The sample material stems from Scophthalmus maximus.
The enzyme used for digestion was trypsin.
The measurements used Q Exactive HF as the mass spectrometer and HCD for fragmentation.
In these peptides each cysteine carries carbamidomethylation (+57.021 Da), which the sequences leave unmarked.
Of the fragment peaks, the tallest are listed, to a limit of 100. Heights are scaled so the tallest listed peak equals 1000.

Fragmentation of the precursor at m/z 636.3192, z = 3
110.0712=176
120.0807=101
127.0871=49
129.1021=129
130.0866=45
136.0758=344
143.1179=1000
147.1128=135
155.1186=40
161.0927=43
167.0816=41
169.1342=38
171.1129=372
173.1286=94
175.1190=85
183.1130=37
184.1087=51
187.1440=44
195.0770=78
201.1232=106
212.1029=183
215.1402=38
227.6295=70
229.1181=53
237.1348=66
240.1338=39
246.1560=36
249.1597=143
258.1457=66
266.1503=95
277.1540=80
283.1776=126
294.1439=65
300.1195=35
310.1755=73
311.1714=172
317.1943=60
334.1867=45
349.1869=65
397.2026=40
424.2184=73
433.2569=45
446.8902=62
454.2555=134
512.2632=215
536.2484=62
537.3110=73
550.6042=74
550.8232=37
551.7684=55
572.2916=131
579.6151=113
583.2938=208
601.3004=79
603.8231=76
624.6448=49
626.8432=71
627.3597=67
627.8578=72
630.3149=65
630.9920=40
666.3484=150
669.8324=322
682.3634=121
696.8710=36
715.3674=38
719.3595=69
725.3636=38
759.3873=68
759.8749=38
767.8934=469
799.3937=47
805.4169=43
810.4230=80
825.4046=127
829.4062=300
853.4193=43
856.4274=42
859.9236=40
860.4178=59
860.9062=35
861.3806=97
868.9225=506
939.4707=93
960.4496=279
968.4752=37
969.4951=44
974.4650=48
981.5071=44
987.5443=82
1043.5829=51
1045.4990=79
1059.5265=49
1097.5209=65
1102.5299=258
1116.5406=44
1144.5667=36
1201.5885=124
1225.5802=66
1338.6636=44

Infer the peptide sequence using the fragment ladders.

The precursor ion (m/z 636.3192, charge 3+) has a neutral mass of 1905.936 Da.

y ladder from the C-terminus, baseline water + proton = 19.018:
y1 175.1190: +156.1012 = R
y2 246.1560: +71.0370 = A
y3 317.1943: +71.0383 = A
y4 454.2555: +137.0612 = H
y5 583.2938: +129.0383 = E
y6 682.3634: +99.0696 = V
y7 810.4230: +128.0596 = Q
y8 939.4707: +129.0477 = E
y9 1102.5299: +163.0592 = Y
y10 1201.5885: +99.0586 = V
y11 1338.6636: +137.0751 = H
Interval from the last y ion to the full peptide (MH+): 568.28 = unidentified residues

b ions, from the N-terminus, starting at a proton (1.007):
b2 171.1129: +170.1056 = a gap, perhaps A + V, or G + L/I
b3 258.1457: +87.0328 = S
b 805.4169: +547.2712 = unidentified residues
b 968.4752: +163.0583 = Y
b 1097.5209: +129.0457 = E
b 1225.5802: +128.0593 = Q

The complement of y 1338.6636 lies 311.14 from b 258.1457: unidentified residues

Putting the steps together: [170.1056]S[311.14]HVYEQVEHAAR. This is not a full sequence.

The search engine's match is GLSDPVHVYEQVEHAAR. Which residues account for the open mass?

GL weighs 170.106, for the gap of 170.1056.
DPV weighs 311.148, for the gap of 311.14.
Peptide mass: 1905.933 Da (calculated).

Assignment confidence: 99%
Ions assigned:
175.1190: y1+
246.1560: y2+
317.1943: y3+
454.2555: y4+
227.6295: y4++
583.2938: y5+
682.3634: y6+
810.4230: y7+
939.4707: y8+
1102.5299: y9+
551.7684: y9++
1201.5885: y10+
601.3004: y10++
1338.6636: y11+
669.8324: y11++
719.3595: y12++
767.8934: y13++
825.4046: y14++
550.6042: y14+++
868.9225: y15++
579.6151: y15+++
171.1129: b2+
258.1457: b3+
805.4169: b8+
968.4752: b9+
1097.5209: b10+
1225.5802: b11+
397.2026: y7-NH3++
759.3873: y13-NH3++
859.9236: y15-H2O++
860.4178: y15-NH3++
240.1338: b3-H2O+
143.1179: a2+
630.3149: p-H2O+++
173.1286: int LS-CO
183.1130: int LS-H2O
201.1232: int LS
229.1181: int VE
237.1348: int VH
300.1195: int SDP
334.1867: int PVH
433.2569: int PVHV
725.3636: int PVHVYE
110.0712: imm. H
136.0758: imm. Y
Likely interfering peptide: LYLDQEVALSEDM[+15.9949]VHK [z=3] - y1+ 147.1128, b2+ 277.1540, y7+ 861.3806, y8+ 974.4650, y9+ 1045.4990, y10+ 1144.5667